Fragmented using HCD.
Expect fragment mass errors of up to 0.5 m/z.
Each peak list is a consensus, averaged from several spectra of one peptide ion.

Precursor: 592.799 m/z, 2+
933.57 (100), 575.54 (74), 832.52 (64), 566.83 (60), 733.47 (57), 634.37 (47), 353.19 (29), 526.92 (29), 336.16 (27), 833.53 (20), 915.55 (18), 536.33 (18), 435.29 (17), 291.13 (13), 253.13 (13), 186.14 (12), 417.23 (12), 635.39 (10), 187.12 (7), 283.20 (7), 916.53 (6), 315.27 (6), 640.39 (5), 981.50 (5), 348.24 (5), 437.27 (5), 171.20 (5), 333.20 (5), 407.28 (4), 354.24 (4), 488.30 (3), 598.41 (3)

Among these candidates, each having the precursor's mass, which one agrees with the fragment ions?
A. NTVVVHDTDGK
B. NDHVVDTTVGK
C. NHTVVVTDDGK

The answer is NHTVVVTDDGK, option C. Count the b and y ions that match: 4 for A, 3 for B and 6 for C.

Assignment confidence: confident, 99%
Annotated peaks: 186.14 y2-H2O | 336.16 b3-NH3 | 353.19 b3 | 354.24 b3 isotope | 417.23 y4-NH3 | 435.29 b4-NH3 | 526.92 y10-H2O++ | 634.37 y6 | 635.39 y6 isotope | 733.47 y7 | 832.52 y8 | 833.53 y8 isotope | 915.55 y9-H2O | 933.57 y9 | 981.50 b9